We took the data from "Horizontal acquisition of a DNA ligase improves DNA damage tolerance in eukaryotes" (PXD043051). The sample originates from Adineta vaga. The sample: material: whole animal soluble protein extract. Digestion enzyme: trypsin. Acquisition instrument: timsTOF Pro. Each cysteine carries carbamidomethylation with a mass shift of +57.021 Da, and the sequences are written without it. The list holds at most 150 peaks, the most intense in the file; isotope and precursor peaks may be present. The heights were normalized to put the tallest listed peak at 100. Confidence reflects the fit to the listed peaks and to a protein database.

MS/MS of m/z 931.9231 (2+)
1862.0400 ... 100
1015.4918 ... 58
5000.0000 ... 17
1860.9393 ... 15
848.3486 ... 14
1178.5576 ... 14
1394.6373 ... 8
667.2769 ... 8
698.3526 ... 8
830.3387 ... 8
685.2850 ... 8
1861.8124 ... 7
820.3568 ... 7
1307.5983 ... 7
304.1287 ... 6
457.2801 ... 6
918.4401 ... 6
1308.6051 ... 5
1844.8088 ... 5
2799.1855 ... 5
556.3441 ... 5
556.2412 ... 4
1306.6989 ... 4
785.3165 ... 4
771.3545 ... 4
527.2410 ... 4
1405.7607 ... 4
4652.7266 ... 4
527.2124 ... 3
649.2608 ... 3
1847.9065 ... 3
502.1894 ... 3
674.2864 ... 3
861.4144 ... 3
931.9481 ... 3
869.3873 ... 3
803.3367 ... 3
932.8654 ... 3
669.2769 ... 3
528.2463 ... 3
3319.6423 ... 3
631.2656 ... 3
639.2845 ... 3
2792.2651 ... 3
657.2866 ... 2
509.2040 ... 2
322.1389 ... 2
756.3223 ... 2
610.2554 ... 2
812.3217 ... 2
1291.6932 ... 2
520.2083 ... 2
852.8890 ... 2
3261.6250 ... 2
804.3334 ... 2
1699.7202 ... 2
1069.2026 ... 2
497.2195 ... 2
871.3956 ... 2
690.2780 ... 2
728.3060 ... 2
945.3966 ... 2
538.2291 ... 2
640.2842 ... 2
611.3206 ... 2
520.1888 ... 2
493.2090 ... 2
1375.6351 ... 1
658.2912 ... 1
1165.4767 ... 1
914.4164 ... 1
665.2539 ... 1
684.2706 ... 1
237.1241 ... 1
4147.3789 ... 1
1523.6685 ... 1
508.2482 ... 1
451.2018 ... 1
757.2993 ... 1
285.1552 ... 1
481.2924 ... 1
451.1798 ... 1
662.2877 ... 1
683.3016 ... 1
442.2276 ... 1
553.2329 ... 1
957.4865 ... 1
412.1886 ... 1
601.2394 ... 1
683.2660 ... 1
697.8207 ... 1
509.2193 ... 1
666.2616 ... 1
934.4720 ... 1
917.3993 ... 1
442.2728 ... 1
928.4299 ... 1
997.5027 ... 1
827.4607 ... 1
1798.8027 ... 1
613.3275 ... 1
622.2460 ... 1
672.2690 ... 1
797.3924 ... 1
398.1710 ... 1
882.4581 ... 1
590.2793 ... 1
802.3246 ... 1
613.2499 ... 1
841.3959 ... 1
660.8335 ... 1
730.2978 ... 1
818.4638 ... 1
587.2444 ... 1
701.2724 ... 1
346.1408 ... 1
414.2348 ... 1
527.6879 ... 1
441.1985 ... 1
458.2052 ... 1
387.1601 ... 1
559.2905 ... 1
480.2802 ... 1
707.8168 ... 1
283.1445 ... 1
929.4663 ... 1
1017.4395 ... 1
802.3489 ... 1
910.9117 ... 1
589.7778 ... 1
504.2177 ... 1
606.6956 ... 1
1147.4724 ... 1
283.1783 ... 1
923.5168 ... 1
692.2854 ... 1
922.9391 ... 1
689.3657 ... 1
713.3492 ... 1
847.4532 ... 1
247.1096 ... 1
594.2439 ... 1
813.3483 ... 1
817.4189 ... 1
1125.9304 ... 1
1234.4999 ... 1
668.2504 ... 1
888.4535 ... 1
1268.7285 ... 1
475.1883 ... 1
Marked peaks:
- 480.2802: y4
- 611.3206: y5 +M
- 698.3526: y6 +S
- 861.4144: y7 +Y
- 918.4401: y8 +G
- 1015.4918: y9 +P
- 508.2482: y9²⁺
- 1178.5576: y10 +Y
- 589.7778: y10²⁺
- 1307.5983: y11 +E
- 1394.6373: y12 +S
- 697.8207: y12²⁺
- 771.3545: y13²⁺ +F
- 852.8890: y14²⁺ +Y
- 322.1389: b3 +GTY
- 556.2412: b5 +FS
- 685.2850: b6 +E
- 848.3486: b7 +Y
- 945.3966: b8 +P
- 1165.4767: b10 +GY
- 1523.6685: y13-H2O
- 304.1287: b3-H2O
- 451.2018: b4-H2O
- 538.2291: b5-H2O
- 667.2769: b6-H2O
- 830.3387: b7-H2O
- 1147.4724: b10-H2O
- 1234.4999: b11-H2O
- 528.2463: a5
- 657.2866: a6
- 820.3568: a7
- 917.3993: a8
- 398.1710: internal YFS
- 412.1886: internal TYF
- 527.2124: internal YFSE
- 590.2793: y10²⁺ iso1
- 658.2912: a6 iso1
- 1308.6051: y11 iso1
Proposed sequence: GTYFSEYPGYSMGYIK (0.99)
Chemical formula: C88H119N17O26S
Calculated mass: 1861.8233 Da
Error: +4.5 ppm
Bonds covered: 11 of 15
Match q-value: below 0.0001
Precursor neutral mass: 1861.832 Da